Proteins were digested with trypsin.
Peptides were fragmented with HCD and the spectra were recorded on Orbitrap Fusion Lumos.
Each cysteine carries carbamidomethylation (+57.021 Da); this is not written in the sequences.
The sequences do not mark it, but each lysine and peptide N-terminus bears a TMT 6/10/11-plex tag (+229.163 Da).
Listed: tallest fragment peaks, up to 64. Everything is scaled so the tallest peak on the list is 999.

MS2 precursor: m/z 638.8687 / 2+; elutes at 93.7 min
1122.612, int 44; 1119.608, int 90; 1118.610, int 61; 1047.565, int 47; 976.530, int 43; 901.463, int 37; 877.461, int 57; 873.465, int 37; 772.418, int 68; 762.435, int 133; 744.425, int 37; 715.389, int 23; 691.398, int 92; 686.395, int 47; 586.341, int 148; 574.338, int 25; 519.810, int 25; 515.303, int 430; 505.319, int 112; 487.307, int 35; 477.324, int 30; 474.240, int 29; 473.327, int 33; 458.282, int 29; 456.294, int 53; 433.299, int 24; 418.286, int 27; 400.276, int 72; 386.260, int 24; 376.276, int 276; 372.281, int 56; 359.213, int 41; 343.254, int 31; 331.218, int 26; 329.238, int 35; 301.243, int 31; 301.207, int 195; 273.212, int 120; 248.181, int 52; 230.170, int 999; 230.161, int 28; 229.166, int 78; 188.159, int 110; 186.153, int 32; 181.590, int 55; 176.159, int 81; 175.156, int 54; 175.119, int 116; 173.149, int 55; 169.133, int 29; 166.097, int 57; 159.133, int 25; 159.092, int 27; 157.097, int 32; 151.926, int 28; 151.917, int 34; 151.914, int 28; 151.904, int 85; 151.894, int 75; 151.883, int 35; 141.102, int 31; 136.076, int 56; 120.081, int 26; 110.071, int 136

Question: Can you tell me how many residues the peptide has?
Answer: Residues: 7.

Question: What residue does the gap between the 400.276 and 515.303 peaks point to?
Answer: The interval measures 115.027 and matches aspartate (D), residue mass 115.027.

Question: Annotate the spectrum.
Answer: y1 +K at 376.28; y2 +E at 505.32; y3 +W at 691.40; y4 +A at 762.44; y5 +D at 877.46; y6 +V at 976.53; b1 +A at 301.21; b2 +V at 400.28; b3 +D at 515.30; b4 +A at 586.34; b5 +W at 772.42; b6 +E at 901.46; y4-H2O at 744.43; a1 at 273.21; a2 at 372.28; a3 at 487.31; a6 at 873.47; imm W at 159.09; whole tag at 230.17

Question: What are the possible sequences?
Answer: AVDAWEK
P(correct): 99%
Not ruled out: none